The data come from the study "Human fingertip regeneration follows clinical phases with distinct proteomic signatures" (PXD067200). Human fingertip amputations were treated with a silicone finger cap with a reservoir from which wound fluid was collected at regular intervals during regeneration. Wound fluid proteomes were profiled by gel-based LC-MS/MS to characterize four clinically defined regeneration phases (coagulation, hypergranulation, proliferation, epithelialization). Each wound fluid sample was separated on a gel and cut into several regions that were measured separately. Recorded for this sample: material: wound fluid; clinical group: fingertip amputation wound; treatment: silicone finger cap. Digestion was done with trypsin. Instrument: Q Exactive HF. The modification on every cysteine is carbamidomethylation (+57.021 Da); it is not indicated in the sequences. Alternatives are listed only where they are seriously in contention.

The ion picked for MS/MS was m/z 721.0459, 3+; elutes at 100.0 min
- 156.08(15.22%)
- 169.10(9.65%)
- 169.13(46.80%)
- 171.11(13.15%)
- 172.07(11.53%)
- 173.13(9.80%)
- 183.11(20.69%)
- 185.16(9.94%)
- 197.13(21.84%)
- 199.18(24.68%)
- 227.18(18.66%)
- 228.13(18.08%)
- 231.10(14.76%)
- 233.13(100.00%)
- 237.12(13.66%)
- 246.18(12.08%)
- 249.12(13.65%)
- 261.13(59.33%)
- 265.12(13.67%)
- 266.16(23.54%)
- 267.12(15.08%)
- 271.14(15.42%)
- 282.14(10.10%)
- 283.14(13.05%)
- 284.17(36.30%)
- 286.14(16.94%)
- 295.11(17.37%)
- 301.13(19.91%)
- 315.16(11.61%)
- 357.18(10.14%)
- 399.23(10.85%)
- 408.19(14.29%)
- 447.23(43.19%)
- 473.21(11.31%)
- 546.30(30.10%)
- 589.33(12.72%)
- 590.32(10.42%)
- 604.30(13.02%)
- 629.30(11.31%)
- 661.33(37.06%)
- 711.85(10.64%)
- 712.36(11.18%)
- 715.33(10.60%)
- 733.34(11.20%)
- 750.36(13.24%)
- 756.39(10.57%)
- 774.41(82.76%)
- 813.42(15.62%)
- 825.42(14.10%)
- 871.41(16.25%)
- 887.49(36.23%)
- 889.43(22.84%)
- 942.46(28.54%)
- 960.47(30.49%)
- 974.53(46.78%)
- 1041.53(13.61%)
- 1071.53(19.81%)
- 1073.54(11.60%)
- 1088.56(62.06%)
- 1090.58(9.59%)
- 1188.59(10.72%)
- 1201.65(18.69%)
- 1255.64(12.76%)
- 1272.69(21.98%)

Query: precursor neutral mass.
The expression (m/z − 1.00728) × 3 evaluates to 2160.116 Da.

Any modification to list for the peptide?
Yes, it carries oxidation on M1 and formylation on K7.

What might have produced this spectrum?
M[Oxidation]LTELEK[Formyl]ALNSIIDVYHK
Confidence in the match: fairly confident

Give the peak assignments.
197.13: b2-CH4SO | 199.18: internal II-CO | 227.18: internal II | 228.13: internal K[Formyl]A | 231.10: internal TE | 233.13: a2 | 261.13: b2 | 266.16: y2-H2O | 284.17: y2 | 286.14: internal EK[Formyl] | 301.13: internal YH | 315.16: internal LNS | 357.18: internal EK[Formyl]A | 447.23: y3 | 473.21: b4-H2O | 546.30: y4 | 604.30: b5 | 629.30: b11-NH3^2+ | 661.33: y5 | 715.33: b6-H2O | 733.34: b6 | 756.39: y6-H2O | 774.41: y6 | 871.41: b7-H2O | 887.49: y7 | 889.43: b7 | 942.46: b8-H2O | 960.47: b8 | 974.53: y8 | 1073.54: b9 | 1088.56: y9 | 1201.65: y10 | 1272.69: y11